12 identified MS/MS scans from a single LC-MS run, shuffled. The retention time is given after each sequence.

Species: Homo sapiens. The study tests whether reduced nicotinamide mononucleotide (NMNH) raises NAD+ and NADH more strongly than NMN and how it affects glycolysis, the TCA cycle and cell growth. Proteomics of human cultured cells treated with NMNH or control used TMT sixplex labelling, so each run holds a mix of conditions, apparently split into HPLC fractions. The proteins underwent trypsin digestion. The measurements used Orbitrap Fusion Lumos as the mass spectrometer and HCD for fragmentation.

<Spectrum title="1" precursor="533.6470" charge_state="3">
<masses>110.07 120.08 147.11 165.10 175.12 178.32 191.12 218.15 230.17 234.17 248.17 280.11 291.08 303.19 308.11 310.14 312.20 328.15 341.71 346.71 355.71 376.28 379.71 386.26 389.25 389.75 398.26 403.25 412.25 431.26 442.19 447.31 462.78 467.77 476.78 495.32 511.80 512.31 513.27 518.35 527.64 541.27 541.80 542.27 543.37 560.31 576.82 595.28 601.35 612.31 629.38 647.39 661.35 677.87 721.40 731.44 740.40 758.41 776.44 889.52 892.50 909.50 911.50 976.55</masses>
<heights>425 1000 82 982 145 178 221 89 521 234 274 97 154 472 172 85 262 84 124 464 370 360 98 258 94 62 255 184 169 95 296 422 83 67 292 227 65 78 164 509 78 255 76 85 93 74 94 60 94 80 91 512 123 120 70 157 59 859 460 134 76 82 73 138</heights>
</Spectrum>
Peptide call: HK[+229.1629]QSLEEAAK[+229.1629]
Chance of being right: 99%
Identified fragments:
| m/z | ion |
|---|---|
| 376.28 | y1 |
| 447.31 | y2 |
| 518.35 | y3 |
| 647.39 | y4 |
| 776.44 | y5 |
| 889.52 | y6 |
| 976.55 | y7 |
| 731.44 | y9(2+) |
| 495.32 | b2 |
| 248.17 | b2(2+) |
| 312.20 | b3(2+) |
| 355.71 | b4(2+) |
| 412.25 | b5(2+) |
| 476.78 | b6(2+) |
| 576.82 | b8(2+) |
| 629.38 | y4-H2O |
| 303.19 | b3-H2O(2+) |
| 346.71 | b4-H2O(2+) |
| 403.25 | b5-H2O(2+) |
| 467.77 | b6-H2O(2+) |
| 527.64 | precursor-H2O(3+) |
| 110.07 | immonium H |
| 230.17 | cleaved tag |
Retention time: 22.6 min

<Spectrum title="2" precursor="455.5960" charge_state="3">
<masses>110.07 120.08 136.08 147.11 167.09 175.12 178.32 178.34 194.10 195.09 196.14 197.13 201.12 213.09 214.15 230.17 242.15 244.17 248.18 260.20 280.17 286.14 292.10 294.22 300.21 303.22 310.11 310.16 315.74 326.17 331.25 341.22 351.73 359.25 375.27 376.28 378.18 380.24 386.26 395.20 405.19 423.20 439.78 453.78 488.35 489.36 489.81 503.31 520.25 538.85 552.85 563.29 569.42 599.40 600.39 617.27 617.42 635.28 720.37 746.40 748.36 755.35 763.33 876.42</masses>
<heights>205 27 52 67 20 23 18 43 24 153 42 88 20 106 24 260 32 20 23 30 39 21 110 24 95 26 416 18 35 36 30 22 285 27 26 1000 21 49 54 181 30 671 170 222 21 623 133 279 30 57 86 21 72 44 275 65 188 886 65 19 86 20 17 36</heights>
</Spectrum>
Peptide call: HGDLPDIQIK[+229.1629]
Chance of being right: 99%
Identified fragments:
| m/z | ion |
|---|---|
| 376.28 | y1 |
| 489.36 | y2 |
| 617.42 | y3 |
| 195.09 | b2 |
| 310.11 | b3 |
| 423.20 | b4 |
| 520.25 | b5 |
| 635.28 | b6 |
| 748.36 | b7 |
| 876.42 | b8 |
| 359.25 | y1-NH3 |
| 600.39 | y3-NH3 |
| 292.10 | b3-H2O |
| 405.19 | b4-H2O |
| 617.27 | b6-H2O |
| 167.09 | a2 |
| 395.20 | a4 |
| 720.37 | a7 |
| 213.09 | PD internal |
| 214.15 | IQ-CO internal |
| 242.15 | IQ internal |
| 286.14 | GDL internal |
| 326.17 | DLP internal |
| 110.07 | immonium H |
| 230.17 | cleaved tag |
Retention time: 44.1 min

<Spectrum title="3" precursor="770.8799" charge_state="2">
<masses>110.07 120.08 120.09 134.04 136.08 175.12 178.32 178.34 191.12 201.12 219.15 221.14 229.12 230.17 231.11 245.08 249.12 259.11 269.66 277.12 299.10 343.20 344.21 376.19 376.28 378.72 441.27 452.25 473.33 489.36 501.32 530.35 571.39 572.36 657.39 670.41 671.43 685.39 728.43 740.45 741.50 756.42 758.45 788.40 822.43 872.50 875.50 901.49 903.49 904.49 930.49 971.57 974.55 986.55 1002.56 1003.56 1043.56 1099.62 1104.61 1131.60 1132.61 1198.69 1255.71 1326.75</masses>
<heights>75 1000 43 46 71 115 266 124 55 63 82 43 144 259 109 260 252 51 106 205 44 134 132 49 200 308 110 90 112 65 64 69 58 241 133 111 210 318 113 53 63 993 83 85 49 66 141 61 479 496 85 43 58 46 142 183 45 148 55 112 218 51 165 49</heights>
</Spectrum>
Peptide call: [+229.1629]-GGPPFAFVEFED
Chance of being right: 99%
Identified fragments:
| m/z | ion |
|---|---|
| 134.04 | y1 |
| 344.21 | b2 |
| 441.27 | b3 |
| 685.39 | b5 |
| 756.42 | b6 |
| 903.49 | b7 |
| 1002.56 | b8 |
| 1131.60 | b9 |
| 245.08 | y2-H2O |
| 657.39 | a5 |
| 728.43 | a6 |
| 875.50 | a7 |
| 376.19 | FVE internal |
| 120.08 | immonium F |
| 230.17 | cleaved tag |
| 904.49 | b7 M+1 |
Retention time: 100.0 min

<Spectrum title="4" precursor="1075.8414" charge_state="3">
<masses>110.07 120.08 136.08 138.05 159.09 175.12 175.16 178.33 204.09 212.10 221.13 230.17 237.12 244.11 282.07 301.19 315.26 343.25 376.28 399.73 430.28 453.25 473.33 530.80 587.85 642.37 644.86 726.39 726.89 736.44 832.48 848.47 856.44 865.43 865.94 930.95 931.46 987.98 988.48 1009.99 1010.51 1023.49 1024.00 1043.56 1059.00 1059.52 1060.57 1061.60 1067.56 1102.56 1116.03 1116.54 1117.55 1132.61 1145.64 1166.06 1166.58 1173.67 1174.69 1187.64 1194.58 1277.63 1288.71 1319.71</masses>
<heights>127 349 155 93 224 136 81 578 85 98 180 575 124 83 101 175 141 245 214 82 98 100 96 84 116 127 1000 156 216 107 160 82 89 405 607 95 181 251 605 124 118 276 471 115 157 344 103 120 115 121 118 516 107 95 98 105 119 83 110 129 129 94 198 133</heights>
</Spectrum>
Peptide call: [+229.1629]-ISPDRVYIN[+0.9840]YYDMNAANVGWNNSTFA
Chance of being right: 95%
Identified fragments:
| m/z | ion |
|---|---|
| 237.12 | y2 |
| 343.25 | b1 |
| 430.28 | b2 |
| 642.37 | b4 |
| 399.73 | b5(2+) |
| 530.80 | b7(2+) |
| 1173.67 | b8 |
| 1288.71 | b9 |
| 644.86 | b9(2+) |
| 726.39 | b10(2+) |
| 865.43 | b12(2+) |
| 930.95 | b13(2+) |
| 987.98 | b14(2+) |
| 1023.49 | b15(2+) |
| 1059.00 | b16(2+) |
| 1116.03 | b17(2+) |
| 1043.56 | b7-NH3 |
| 856.44 | b12-H2O(2+) |
| 315.26 | a1 |
| 120.08 | immonium F |
| 136.08 | immonium Y |
| 159.09 | immonium W |
| 230.17 | cleaved tag |
| 726.89 | b10(2+) M+1 |
| 865.94 | b12(2+) M+1 |
| 931.46 | b13(2+) M+1 |
| 1024.00 | b15(2+) M+1 |
Retention time: 97.2 min

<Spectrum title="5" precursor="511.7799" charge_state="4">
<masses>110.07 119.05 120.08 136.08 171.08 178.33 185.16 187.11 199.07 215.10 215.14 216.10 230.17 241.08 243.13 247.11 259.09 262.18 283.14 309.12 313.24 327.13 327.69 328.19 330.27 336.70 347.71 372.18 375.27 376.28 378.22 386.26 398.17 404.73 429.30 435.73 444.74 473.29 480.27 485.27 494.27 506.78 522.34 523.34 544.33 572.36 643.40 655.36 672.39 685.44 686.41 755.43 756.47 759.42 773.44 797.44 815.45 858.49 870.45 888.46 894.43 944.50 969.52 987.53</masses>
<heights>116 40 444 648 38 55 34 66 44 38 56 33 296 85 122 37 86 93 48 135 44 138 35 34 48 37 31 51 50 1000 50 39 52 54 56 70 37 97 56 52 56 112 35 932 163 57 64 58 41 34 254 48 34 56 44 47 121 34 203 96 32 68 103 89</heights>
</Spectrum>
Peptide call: ESQAK[+229.1629]DVIEEYFK[+229.1629]
Chance of being right: 99%
Identified fragments:
| m/z | ion |
|---|---|
| 376.28 | y1 |
| 523.34 | y2 |
| 262.18 | y2(2+) |
| 686.41 | y3 |
| 815.45 | y4 |
| 944.50 | y5 |
| 773.44 | b5 |
| 888.46 | b6 |
| 444.74 | b6(2+) |
| 987.53 | b7 |
| 494.27 | b7(2+) |
| 797.44 | y4-H2O |
| 199.07 | b2-H2O |
| 327.13 | b3-H2O |
| 398.17 | b4-H2O |
| 755.43 | b5-H2O |
| 378.22 | b5-H2O(2+) |
| 870.45 | b6-H2O |
| 435.73 | b6-H2O(2+) |
| 969.52 | b7-H2O |
| 485.27 | b7-H2O(2+) |
| 187.11 | DV-CO internal |
| 215.10 | DV internal |
| 215.14 | IE-CO internal |
| 216.10 | SQ internal |
| 241.08 | EE-H2O internal |
| 243.13 | IE internal |
| 259.09 | EE internal |
| 328.19 | DVI internal |
| 372.18 | IEE internal |
| 429.30 | AK[+229.1629] internal |
| 473.29 | K[+229.1629]D internal |
| 544.33 | AK[+229.1629]D internal |
| 572.36 | K[+229.1629]DV internal |
| 643.40 | AK[+229.1629]DV internal |
| 672.39 | QAK[+229.1629]D internal |
| 685.44 | K[+229.1629]DVI internal |
| 120.08 | immonium F |
| 136.08 | immonium Y |
| 230.17 | cleaved tag |
Retention time: 66.4 min

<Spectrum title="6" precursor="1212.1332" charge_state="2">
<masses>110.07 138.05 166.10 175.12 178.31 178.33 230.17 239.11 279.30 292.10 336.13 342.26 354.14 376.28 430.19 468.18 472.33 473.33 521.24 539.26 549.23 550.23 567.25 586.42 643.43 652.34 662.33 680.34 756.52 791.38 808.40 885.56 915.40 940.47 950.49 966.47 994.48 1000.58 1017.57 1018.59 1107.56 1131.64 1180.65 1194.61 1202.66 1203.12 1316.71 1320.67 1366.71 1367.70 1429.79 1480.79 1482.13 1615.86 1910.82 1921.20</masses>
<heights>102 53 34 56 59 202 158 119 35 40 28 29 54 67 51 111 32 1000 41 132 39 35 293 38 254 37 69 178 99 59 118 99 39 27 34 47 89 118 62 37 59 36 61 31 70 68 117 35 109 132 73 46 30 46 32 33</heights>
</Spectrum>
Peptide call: HTDNVIQWLNAMDEIGLPK[+229.1629]
Chance of being right: 99%
Identified fragments:
| m/z | ion |
|---|---|
| 376.28 | y1 |
| 473.33 | y2 |
| 586.42 | y3 |
| 643.43 | y4 |
| 756.52 | y5 |
| 885.56 | y6 |
| 1000.58 | y7 |
| 1131.64 | y8 |
| 1202.66 | y9 |
| 1316.71 | y10 |
| 1429.79 | y11 |
| 1615.86 | y12 |
| 239.11 | b2 |
| 354.14 | b3 |
| 468.18 | b4 |
| 567.25 | b5 |
| 680.34 | b6 |
| 808.40 | b7 |
| 994.48 | b8 |
| 1107.56 | b9 |
| 336.13 | b3-H2O |
| 549.23 | b5-H2O |
| 550.23 | b5-NH3 |
| 662.33 | b6-H2O |
| 539.26 | a5 |
| 652.34 | a6 |
| 1203.12 | precursor-H2O(2+) |
| 110.07 | immonium H |
| 230.17 | cleaved tag |
Retention time: 97.1 min

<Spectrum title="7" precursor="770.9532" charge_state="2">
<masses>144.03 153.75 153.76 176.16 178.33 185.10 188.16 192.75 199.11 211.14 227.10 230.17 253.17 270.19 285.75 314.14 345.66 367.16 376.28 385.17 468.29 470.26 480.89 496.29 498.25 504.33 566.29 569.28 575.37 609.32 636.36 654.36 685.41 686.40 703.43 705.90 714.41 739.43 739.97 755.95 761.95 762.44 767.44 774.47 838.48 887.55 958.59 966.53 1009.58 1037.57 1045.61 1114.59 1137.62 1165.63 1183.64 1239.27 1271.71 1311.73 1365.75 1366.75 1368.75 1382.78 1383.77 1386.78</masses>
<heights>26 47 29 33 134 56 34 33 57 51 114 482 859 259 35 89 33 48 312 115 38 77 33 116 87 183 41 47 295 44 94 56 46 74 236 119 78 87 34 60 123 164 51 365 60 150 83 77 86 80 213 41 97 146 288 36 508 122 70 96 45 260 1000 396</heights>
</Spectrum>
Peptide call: LRPESALAQAQK[+229.1629]
Chance of being right: 99%
Identified fragments:
| m/z | ion |
|---|---|
| 376.28 | y1 |
| 504.33 | y2 |
| 575.37 | y3 |
| 703.43 | y4 |
| 774.47 | y5 |
| 887.55 | y6 |
| 958.59 | y7 |
| 1045.61 | y8 |
| 1271.71 | y10 |
| 636.36 | y10(2+) |
| 714.41 | y11(2+) |
| 270.19 | b2 |
| 496.29 | b4 |
| 767.44 | b7 |
| 838.48 | b8 |
| 966.53 | b9 |
| 1037.57 | b10 |
| 1165.63 | b11 |
| 686.40 | y4-NH3 |
| 705.90 | y11-NH3(2+) |
| 253.17 | b2-NH3 |
| 566.29 | b5-NH3 |
| 1009.58 | a10 |
| 761.95 | precursor-H2O(2+) |
| 762.44 | precursor-NH3(2+) |
| 199.11 | PE-CO internal |
| 227.10 | PE internal |
| 314.14 | PES internal |
| 385.17 | PESA internal |
| 498.25 | PESAL internal |
| 230.17 | cleaved tag |
Retention time: 30.4 min

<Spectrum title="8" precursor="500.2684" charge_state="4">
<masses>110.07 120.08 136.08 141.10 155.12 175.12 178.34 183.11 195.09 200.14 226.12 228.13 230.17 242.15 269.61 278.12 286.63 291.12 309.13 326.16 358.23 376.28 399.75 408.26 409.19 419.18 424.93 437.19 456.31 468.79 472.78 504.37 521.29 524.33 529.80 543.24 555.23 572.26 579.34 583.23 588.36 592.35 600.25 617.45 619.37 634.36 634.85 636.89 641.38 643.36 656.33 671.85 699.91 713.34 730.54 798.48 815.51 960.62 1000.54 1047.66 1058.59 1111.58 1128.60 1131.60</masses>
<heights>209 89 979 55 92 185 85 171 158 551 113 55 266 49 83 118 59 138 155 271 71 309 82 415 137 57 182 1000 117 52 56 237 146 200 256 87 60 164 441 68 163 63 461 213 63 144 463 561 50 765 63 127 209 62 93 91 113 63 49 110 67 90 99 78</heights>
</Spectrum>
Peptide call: HGNQYIQVNEPWK[+229.1629]R
Chance of being right: 99%
Identified fragments:
| m/z | ion |
|---|---|
| 175.12 | y1 |
| 815.51 | y4 |
| 408.26 | y4(2+) |
| 472.78 | y5(2+) |
| 1058.59 | y6 |
| 529.80 | y6(2+) |
| 579.34 | y7(2+) |
| 643.36 | y8(2+) |
| 699.91 | y9(2+) |
| 521.29 | y10(3+) |
| 195.09 | b2 |
| 309.13 | b3 |
| 437.19 | b4 |
| 600.25 | b5 |
| 713.34 | b6 |
| 798.48 | y4-NH3 |
| 399.75 | y4-NH3(2+) |
| 634.36 | y8-H2O(2+) |
| 634.85 | y8-NH3(2+) |
| 291.12 | b3-H2O |
| 419.18 | b4-H2O |
| 583.23 | b5-NH3 |
| 409.19 | a4 |
| 572.26 | a5 |
| 200.14 | QV-CO internal |
| 228.13 | QV internal |
| 242.15 | IQ internal |
| 110.07 | immonium H |
| 136.08 | immonium Y |
| 230.17 | cleaved tag |
Retention time: 35.3 min

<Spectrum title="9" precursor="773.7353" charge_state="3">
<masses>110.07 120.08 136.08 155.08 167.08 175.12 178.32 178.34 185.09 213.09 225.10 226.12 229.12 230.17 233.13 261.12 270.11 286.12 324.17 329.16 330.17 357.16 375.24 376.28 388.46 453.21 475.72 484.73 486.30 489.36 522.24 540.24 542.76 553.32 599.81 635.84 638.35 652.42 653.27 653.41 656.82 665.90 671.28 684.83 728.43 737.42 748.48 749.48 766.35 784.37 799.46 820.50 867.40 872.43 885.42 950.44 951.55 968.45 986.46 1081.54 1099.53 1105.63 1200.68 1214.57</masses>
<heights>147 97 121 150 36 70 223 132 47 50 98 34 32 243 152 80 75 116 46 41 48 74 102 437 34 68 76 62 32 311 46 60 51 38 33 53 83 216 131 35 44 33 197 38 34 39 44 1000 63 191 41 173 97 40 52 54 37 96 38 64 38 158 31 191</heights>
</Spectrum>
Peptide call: HSVESMITTLDPGMAPYIK[+229.1629]
Chance of being right: 99%
Identified fragments:
| m/z | ion |
|---|---|
| 376.28 | y1 |
| 489.36 | y2 |
| 652.42 | y3 |
| 749.48 | y4 |
| 375.24 | y4(2+) |
| 820.50 | y5 |
| 951.55 | y6 |
| 1105.63 | y8 |
| 553.32 | y8(2+) |
| 225.10 | b2 |
| 324.17 | b3 |
| 453.21 | b4 |
| 540.24 | b5 |
| 671.28 | b6 |
| 784.37 | b7 |
| 885.42 | b8 |
| 986.46 | b9 |
| 1099.53 | b10 |
| 1214.57 | b11 |
| 684.83 | b13(2+) |
| 522.24 | b5-H2O |
| 653.27 | b6-H2O |
| 766.35 | b7-H2O |
| 867.40 | b8-H2O |
| 968.45 | b9-H2O |
| 484.73 | b9-H2O(2+) |
| 1081.54 | b10-H2O |
| 155.08 | PG internal |
| 185.09 | DP-CO internal |
| 213.09 | DP internal |
| 229.12 | VE internal |
| 233.13 | PY-CO internal |
| 261.12 | PY internal |
| 270.11 | DPG internal |
| 286.12 | PGM internal |
| 330.17 | TLD internal |
| 357.16 | PGMA internal |
| 110.07 | immonium H |
| 136.08 | immonium Y |
| 230.17 | cleaved tag |
Retention time: 77.4 min

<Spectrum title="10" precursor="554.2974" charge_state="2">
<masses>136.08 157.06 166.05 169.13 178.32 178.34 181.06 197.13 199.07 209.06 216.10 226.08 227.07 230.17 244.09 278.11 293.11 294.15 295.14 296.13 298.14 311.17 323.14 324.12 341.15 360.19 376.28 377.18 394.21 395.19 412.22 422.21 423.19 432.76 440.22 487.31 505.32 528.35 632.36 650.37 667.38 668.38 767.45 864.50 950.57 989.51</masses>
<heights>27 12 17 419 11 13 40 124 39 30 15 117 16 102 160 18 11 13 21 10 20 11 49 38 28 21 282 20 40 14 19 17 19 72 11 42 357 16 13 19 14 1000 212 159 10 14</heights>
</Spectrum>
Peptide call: ENPVYEK[+229.1629]
Chance of being right: 99%
Identified fragments:
| m/z | ion |
|---|---|
| 376.28 | y1 |
| 505.32 | y2 |
| 668.38 | y3 |
| 767.45 | y4 |
| 864.50 | y5 |
| 432.76 | y5(2+) |
| 244.09 | b2 |
| 341.15 | b3 |
| 440.22 | b4 |
| 487.31 | y2-H2O |
| 650.37 | y3-H2O |
| 226.08 | b2-H2O |
| 227.07 | b2-NH3 |
| 323.14 | b3-H2O |
| 324.12 | b3-NH3 |
| 422.21 | b4-H2O |
| 423.19 | b4-NH3 |
| 216.10 | a2 |
| 412.22 | a4 |
| 169.13 | PV-CO internal |
| 197.13 | PV internal |
| 293.11 | YE internal |
| 311.17 | NPV internal |
| 360.19 | PVY internal |
| 136.08 | immonium Y |
| 230.17 | cleaved tag |
Retention time: 27.0 min

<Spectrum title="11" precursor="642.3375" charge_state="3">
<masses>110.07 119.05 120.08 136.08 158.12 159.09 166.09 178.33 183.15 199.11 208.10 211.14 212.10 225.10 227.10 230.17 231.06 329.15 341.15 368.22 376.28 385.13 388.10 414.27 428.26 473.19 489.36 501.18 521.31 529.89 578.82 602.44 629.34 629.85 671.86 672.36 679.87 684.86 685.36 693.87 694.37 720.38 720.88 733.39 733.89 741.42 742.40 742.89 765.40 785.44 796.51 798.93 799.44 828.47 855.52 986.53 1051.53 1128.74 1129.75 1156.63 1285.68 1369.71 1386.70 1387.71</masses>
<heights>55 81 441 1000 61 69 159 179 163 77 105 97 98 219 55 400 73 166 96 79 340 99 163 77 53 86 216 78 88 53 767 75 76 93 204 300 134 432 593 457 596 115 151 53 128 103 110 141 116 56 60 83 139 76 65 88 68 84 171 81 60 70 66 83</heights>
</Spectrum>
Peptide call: [+229.1629]-RLENIWDETPLYF
Chance of being right: 99%
Identified fragments:
| m/z | ion |
|---|---|
| 166.09 | y1 |
| 329.15 | y2 |
| 855.52 | b5 |
| 428.26 | b5(2+) |
| 521.31 | b6(2+) |
| 1156.63 | b7 |
| 578.82 | b7(2+) |
| 1285.68 | b8 |
| 1386.70 | b9 |
| 693.87 | b9(2+) |
| 742.40 | b10(2+) |
| 798.93 | b11(2+) |
| 1369.71 | b9-NH3 |
| 684.86 | b9-H2O(2+) |
| 733.39 | b10-H2O(2+) |
| 183.15 | PL-CO internal |
| 199.11 | TP internal |
| 211.14 | PL internal |
| 120.08 | immonium F |
| 136.08 | immonium Y |
| 159.09 | immonium W |
| 230.17 | cleaved tag |
| 685.36 | b9-H2O(2+) M+1 |
| 694.37 | b9(2+) M+1 |
| 742.89 | b10(2+) M+1 |
| 799.44 | b11(2+) M+1 |
| 1387.71 | b9 M+1 |
Retention time: 95.8 min

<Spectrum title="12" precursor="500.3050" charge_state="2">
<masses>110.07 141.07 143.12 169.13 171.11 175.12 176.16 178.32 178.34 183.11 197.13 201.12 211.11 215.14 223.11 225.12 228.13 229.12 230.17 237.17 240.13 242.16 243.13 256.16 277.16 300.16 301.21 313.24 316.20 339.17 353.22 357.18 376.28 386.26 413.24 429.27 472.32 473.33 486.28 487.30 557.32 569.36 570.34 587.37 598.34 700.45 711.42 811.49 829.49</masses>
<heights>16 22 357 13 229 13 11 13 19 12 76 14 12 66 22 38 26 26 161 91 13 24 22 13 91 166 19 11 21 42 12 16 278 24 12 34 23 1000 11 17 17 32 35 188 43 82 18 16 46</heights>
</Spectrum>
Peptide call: AVELNPK[+229.1629]
Chance of being right: 98%
Identified fragments:
| m/z | ion |
|---|---|
| 376.28 | y1 |
| 473.33 | y2 |
| 587.37 | y3 |
| 700.45 | y4 |
| 829.49 | y5 |
| 171.11 | b2 |
| 300.16 | b3 |
| 413.24 | b4 |
| 569.36 | y3-H2O |
| 570.34 | y3-NH3 |
| 811.49 | y5-H2O |
| 143.12 | a2 |
| 201.12 | VE-CO internal |
| 211.11 | VE-H2O internal |
| 215.14 | EL-CO internal |
| 225.12 | EL-H2O internal |
| 228.13 | LN internal |
| 229.12 | VE internal |
| 243.13 | EL internal |
| 339.17 | ELN-H2O internal |
| 357.18 | ELN internal |
| 230.17 | cleaved tag |
Retention time: 28.6 min